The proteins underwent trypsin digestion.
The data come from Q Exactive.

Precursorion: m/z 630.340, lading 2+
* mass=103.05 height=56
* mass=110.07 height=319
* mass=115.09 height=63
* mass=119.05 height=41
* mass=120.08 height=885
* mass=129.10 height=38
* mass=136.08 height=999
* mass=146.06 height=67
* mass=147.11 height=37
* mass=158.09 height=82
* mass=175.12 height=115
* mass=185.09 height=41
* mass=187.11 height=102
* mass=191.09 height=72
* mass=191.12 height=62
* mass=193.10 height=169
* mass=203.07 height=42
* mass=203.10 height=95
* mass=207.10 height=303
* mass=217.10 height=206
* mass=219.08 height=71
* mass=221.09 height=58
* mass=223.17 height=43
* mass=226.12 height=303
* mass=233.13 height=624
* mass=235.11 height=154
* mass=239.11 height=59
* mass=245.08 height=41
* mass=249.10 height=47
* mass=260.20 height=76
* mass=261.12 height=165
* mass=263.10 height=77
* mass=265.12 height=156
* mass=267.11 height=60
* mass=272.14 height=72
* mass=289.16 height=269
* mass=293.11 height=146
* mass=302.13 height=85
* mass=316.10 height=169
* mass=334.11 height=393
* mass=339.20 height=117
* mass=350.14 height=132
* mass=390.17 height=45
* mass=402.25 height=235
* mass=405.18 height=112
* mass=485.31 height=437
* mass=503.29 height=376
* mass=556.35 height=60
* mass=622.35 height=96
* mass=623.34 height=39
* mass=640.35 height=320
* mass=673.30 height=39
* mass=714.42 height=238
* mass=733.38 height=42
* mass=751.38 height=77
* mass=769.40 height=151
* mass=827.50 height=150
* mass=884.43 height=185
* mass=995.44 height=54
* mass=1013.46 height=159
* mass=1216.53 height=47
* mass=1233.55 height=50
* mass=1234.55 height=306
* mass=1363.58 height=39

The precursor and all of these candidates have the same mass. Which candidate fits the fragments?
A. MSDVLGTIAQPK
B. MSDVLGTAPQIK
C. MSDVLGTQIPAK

Choose B, MSDVLGTAPQIK.

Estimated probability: 0.99
Peak annotations: 485.31 is y4; 334.11 is b3; 714.42 is y7; 316.10 is b3-H2O; 827.50 is y8; 260.20 is y2; 191.09 is a2; 219.08 is b2; 556.35 is y5; 129.10 is y1-H2O; 147.11 is y1
Apparently also in the isolation window: FDPYEGYEDEHTIGGR, 3+, precursor 628.94. Ions: 175.12 is y1; 263.10 is b2; 289.16 is y3; 402.25 is y4; 503.29 is y5; 640.35 is y6; 769.40 is y7; 884.43 is y8; 1013.46 is y9; 1233.55 is y11